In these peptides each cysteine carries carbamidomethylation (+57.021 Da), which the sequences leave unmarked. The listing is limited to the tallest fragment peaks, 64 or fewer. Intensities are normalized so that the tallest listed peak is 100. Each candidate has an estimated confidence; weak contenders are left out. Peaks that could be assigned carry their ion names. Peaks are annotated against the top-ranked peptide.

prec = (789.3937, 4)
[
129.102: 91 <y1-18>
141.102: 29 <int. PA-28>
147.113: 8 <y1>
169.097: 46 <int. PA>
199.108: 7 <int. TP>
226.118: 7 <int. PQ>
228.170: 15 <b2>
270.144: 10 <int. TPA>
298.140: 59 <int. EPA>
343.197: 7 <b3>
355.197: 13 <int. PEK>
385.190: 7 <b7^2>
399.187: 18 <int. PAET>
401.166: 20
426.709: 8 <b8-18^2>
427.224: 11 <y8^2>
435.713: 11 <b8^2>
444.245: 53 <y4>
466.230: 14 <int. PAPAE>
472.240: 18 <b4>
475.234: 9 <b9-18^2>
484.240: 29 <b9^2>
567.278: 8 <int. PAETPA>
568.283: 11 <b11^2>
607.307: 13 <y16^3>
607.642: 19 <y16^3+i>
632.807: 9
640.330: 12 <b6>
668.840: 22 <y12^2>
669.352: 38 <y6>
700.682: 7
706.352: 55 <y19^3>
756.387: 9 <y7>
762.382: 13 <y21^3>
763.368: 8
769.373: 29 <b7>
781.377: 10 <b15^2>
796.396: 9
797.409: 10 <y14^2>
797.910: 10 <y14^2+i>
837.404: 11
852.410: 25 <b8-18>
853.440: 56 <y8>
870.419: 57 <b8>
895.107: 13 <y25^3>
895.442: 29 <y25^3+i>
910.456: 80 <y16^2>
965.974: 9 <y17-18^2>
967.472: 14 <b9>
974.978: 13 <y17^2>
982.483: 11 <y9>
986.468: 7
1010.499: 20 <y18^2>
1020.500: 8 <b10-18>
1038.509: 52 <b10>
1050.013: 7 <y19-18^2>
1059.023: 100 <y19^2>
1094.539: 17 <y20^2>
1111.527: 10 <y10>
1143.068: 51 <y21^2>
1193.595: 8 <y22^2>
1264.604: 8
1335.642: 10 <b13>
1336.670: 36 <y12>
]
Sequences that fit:
1. VKDEPAETPAPAEPEKEPKEEPSPQPAEK [almost certain]
Formula: C137H216N34O51 | Mass error: +3.3 ppm | Bonds covered: 20 of 28 | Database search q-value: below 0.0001 | Neutral mass: 3153.546 Da

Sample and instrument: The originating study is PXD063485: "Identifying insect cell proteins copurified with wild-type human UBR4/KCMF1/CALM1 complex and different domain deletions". Sampled organism(s): Trichoplusia ni. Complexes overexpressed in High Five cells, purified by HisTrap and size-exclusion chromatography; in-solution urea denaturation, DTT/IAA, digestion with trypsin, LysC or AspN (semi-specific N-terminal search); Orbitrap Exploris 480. Sample details: strain: High Five cells; material: purified recombinant human UBR4/KCMF1/CALM1 complex with copurified insect proteins; extract: HisTrap affinity and size-exclusion purification. The proteins were cleaved with trypsin. Note that the data were acquired on Orbitrap Exploris 480 with HCD fragmentation.